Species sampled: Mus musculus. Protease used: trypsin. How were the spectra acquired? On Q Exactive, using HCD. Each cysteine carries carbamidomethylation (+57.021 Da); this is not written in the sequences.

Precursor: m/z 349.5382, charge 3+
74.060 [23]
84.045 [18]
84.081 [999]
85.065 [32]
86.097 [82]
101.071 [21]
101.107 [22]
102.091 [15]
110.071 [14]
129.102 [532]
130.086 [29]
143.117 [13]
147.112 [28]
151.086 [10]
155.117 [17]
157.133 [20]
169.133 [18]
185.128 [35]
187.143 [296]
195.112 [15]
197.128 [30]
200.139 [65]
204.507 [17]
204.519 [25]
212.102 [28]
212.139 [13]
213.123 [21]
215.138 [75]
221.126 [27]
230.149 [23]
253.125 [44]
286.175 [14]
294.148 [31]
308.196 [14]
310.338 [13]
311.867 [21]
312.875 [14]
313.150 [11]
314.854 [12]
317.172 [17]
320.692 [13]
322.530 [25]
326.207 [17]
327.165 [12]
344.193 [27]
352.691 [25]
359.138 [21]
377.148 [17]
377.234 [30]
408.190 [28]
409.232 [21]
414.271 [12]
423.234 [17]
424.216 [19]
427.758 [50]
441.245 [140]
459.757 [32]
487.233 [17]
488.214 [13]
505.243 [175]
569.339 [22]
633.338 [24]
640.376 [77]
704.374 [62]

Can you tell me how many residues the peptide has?
Residue count: 9.

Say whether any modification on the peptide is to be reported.
Yes. The peptide carries the following: oxidation on M8.

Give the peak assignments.
y1 (147.112); y1^2+ (74.060); y2 (294.148); y3 (408.190); y4 (505.243); y4^2+ (253.125); y5 (633.338); y5^2+ (317.172); y6 (704.374); y6^2+ (352.691); y7^2+ (409.232); y8^2+ (459.757); b2 (230.149); b4 (414.271); b7^2+ (377.234); y1-H2O (129.102); y1-NH3 (130.086); y3-CH4SO (344.193); y4-CH4SO (441.245); y4-H2O (487.233); y4-NH3 (488.214); y4-CH4SO^2+ (221.126); y5-CH4SO (569.339); y6-CH4SO (640.376); y6-CH4SO^2+ (320.692); y8-CH4SO^2+ (427.758); b2-H2O (212.139); b2-NH3 (213.123); b3-NH3 (326.207); a1 (101.107); int TLA (286.175); int PNM(+15.99) (359.138); immonium K-NH3 (84.081); immonium L/I (86.097)

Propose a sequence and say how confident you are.
KTLAKPNM(+15.99)K [very high, 99%]

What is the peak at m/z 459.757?
The peak at m/z 459.757 is the ion y8^2+, which here means the last 8 residues (TLAKPNMK), charge 2+.

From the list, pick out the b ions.
b2, b4 and b7.

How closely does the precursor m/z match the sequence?
The computed m/z is 349.5391; the error is therefore -2.5 ppm.